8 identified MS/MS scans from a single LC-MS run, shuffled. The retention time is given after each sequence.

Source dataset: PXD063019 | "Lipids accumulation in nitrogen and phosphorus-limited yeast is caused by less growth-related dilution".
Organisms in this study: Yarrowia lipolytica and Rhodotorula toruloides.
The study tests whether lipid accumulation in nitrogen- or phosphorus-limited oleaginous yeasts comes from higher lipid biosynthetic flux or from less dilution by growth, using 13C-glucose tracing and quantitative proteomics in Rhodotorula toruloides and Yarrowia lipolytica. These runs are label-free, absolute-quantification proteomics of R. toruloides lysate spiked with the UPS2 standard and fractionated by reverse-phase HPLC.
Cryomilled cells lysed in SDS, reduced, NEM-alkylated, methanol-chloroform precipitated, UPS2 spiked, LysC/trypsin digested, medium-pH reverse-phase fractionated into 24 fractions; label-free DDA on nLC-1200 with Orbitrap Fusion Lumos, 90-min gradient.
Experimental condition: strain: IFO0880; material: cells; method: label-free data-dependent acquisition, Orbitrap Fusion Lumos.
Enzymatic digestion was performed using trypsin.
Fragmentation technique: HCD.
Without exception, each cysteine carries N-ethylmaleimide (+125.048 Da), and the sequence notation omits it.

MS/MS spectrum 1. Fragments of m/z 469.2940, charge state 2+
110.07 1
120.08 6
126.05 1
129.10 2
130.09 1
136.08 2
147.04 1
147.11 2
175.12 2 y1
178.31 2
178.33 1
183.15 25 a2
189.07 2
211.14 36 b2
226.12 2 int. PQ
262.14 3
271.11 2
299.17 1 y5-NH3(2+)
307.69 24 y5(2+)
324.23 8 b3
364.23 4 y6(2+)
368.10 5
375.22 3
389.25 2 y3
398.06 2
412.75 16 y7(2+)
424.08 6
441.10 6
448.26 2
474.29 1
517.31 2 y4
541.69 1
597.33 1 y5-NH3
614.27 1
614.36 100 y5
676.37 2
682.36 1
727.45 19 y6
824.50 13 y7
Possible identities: {"LPIPQLTR": "very high"}
Recorded at 59.5 min

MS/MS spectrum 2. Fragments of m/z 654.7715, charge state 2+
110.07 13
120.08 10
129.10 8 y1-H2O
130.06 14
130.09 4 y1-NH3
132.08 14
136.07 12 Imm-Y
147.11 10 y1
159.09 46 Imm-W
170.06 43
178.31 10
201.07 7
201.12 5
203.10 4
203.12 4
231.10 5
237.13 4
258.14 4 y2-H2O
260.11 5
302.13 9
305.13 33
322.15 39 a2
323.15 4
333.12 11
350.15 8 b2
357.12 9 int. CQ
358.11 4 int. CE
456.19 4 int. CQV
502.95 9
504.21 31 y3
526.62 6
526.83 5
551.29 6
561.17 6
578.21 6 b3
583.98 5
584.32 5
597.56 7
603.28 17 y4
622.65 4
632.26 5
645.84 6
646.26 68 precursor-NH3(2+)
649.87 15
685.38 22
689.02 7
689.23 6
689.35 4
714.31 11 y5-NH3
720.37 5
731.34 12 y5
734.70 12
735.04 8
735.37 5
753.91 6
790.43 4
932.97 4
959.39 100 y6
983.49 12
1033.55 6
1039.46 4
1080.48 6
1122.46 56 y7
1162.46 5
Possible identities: {"WYCQVCEK": "very high"}
Recorded at 62.3 min

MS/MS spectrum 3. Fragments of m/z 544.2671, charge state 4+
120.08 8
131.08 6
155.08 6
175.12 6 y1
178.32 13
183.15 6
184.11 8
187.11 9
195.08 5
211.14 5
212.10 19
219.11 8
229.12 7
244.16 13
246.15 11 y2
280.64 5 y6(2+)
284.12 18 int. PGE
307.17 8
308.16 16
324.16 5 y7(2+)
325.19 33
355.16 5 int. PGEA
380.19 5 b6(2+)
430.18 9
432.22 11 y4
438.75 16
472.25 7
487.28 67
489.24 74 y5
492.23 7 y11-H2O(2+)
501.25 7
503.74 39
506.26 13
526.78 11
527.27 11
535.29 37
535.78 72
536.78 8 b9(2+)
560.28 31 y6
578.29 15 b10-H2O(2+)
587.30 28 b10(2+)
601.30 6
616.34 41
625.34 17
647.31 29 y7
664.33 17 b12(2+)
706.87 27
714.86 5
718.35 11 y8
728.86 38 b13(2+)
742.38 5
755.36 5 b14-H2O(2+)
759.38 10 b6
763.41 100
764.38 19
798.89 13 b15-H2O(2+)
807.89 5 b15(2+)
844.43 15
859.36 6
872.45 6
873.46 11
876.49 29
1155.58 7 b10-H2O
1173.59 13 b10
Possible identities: {"KREVMDIEATPGEASAGGEAR": "very high"}
Recorded at 36.3 min

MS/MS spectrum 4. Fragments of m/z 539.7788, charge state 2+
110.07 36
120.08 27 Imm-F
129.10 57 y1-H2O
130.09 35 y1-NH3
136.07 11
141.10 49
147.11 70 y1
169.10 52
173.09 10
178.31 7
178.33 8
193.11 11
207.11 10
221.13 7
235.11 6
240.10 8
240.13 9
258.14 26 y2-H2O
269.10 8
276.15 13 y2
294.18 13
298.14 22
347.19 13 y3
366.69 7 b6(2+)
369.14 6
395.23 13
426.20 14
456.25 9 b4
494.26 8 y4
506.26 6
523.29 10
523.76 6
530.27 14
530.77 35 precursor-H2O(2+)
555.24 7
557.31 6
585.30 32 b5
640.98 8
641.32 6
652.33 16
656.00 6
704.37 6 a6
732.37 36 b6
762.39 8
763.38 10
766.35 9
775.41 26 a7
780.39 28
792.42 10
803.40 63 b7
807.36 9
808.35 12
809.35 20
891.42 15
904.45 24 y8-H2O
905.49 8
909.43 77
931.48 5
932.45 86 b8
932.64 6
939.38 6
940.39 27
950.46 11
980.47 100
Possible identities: {"RGLEEFAEK": "high"}
Recorded at 32.9 min

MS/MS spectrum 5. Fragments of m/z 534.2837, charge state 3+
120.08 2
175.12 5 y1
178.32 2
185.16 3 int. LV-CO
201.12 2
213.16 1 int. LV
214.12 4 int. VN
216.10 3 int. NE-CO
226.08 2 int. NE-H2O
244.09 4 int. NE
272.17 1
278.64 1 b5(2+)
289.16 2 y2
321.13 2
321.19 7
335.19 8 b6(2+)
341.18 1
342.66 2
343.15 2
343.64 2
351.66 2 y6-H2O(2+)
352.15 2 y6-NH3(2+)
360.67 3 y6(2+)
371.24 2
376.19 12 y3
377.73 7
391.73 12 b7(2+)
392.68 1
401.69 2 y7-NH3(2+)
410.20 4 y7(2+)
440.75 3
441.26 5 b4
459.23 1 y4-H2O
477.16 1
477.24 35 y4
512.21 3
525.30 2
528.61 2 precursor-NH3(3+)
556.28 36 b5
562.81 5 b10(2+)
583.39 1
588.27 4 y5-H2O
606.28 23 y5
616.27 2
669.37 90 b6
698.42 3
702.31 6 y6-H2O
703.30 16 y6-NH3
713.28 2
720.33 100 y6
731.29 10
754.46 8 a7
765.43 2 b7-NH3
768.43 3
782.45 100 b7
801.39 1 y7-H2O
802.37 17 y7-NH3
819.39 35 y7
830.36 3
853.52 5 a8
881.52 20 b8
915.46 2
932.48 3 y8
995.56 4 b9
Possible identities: {"NRGIDILVNETSNR": "very high"}
Recorded at 50.1 min

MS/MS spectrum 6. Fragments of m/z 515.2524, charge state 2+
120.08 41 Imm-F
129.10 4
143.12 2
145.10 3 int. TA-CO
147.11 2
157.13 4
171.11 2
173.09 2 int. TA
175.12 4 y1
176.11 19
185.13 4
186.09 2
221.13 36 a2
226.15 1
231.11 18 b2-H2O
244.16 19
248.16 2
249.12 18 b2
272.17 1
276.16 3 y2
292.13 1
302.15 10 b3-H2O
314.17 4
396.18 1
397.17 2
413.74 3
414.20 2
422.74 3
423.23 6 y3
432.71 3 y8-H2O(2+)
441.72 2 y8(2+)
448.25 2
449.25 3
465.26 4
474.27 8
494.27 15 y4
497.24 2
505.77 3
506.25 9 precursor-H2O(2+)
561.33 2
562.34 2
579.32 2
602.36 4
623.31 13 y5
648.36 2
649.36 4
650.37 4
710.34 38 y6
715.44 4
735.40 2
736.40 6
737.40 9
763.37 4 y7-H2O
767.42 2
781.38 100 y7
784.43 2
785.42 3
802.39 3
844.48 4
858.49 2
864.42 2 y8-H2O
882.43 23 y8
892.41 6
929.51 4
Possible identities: {"FTASEAFTR": "very high"}
Recorded at 41.1 min

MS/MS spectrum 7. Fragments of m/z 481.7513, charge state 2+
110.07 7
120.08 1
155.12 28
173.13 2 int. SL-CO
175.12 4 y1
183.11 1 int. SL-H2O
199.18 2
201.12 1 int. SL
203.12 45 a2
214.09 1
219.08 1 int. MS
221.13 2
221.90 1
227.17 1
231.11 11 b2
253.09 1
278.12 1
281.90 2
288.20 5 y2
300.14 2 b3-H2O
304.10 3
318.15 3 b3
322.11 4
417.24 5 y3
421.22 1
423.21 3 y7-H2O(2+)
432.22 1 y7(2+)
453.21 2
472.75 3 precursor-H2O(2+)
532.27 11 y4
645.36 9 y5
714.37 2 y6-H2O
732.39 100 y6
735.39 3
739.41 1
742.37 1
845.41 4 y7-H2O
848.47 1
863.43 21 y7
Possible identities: {"VMSLDELR": "very high"}
Recorded at 53.4 min

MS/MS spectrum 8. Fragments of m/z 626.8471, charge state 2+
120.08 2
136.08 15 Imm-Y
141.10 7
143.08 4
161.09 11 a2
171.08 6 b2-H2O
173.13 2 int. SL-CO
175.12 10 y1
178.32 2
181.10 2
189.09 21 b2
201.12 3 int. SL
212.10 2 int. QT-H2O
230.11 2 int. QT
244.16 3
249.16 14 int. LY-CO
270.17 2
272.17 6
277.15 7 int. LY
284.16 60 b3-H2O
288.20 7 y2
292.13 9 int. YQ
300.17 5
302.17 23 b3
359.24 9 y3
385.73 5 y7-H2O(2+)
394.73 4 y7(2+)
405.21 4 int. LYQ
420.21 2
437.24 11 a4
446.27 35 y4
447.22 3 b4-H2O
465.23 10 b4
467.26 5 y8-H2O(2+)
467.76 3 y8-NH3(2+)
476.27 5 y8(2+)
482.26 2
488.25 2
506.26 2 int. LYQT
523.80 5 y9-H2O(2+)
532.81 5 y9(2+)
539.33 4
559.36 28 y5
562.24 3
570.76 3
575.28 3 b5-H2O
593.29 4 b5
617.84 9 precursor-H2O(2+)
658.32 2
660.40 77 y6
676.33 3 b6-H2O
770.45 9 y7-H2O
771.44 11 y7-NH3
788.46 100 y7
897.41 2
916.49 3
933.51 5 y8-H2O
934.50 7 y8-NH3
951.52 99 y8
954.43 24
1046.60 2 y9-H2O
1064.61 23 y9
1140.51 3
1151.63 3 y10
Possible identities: {"TSLYQTISALR": "very high"}
Recorded at 69.6 min